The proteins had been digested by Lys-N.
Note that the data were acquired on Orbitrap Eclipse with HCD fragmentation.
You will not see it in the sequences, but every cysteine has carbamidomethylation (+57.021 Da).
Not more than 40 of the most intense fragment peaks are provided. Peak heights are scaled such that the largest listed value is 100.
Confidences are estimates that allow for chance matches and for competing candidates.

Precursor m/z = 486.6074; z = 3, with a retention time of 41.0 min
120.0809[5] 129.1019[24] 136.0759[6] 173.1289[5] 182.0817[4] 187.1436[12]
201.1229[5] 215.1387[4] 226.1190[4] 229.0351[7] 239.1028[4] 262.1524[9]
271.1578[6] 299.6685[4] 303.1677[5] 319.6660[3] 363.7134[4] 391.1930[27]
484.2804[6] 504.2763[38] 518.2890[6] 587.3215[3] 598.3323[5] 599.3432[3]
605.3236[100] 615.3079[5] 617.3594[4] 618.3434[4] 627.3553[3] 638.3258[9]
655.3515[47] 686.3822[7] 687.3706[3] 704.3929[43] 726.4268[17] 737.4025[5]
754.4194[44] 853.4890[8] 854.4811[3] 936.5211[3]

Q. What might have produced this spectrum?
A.
  KAGNLGGGVVTIERS (prob. 99%)

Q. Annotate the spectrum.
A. 605.3236 = y5, 655.3515 = b8, 754.4194 = b9, 704.3929 = y6, 504.2763 = y4, 391.1930 = y3, 726.4268 = a9, 187.1436 = internal TI-CO, 638.3258 = b8-NH3, 262.1524 = y2, 853.4890 = b10, 686.3822 = y6-H2O, 271.1578 = b6^2, 201.1229 = internal VT, 173.1289 = internal VT-CO, 120.0809 = b3-H2O^2, 303.1677 = y5^2, 598.3323 = b7, 215.1387 = internal TI, 299.6685 = b7^2, 687.3706 = y6-NH3, 627.3553 = a8, 319.6660 = b8-NH3^2, 936.5211 = b11-H2O

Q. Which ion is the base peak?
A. It is y5 at m/z 605.3236: the last 5 residues (TIERS), charge 1+.

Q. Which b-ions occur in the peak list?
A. b6, b7, b8, b9 and b10.

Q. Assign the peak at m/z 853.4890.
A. What appears at m/z 853.4890 is b10, namely the first 10 residues (KAGNLGGGVV), charge 1+.